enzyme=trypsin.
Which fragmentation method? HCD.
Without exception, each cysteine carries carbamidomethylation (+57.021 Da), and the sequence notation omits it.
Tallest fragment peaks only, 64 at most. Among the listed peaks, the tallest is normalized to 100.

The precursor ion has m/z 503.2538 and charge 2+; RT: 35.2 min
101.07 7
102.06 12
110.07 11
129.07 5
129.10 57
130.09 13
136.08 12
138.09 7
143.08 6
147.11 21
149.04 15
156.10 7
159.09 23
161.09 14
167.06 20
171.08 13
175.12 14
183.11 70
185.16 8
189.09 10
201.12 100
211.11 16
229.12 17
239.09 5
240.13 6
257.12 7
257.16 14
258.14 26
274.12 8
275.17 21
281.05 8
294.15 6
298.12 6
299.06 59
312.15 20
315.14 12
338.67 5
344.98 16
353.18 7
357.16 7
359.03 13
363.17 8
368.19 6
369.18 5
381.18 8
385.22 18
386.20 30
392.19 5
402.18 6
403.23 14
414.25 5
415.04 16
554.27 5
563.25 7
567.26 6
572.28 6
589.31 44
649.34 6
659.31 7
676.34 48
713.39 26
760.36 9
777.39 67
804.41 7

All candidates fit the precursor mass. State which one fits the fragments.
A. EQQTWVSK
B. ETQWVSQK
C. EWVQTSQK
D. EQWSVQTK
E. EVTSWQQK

E
Matched b and y ions stand at 1 for A, 2 for B, 2 for C, 1 for D and 8 for E.

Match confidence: 99%
Fragment annotation: 101.07 imm Q; 102.06 a(1); 129.10 y(1)-18; 130.09 y(1)-17; 147.11 y(1); 159.09 imm W; 161.09 internal TS-28; 171.08 internal TS-18; 189.09 internal TS; 201.12 a(2); 211.11 b(2)-18; 229.12 b(2); 257.12 internal QQ; 257.16 y(2)-18; 258.14 y(2)-17; 274.12 internal SW; 275.17 y(2); 312.15 b(3)-18; 315.14 internal WQ; 338.67 y(5)^2; 385.22 y(3)-18; 386.20 y(3)-17; 402.18 internal SWQ; 403.23 y(3); 572.28 y(4)-17; 589.31 y(4); 659.31 y(5)-17; 676.34 y(5); 760.36 y(6)-17; 777.39 y(6)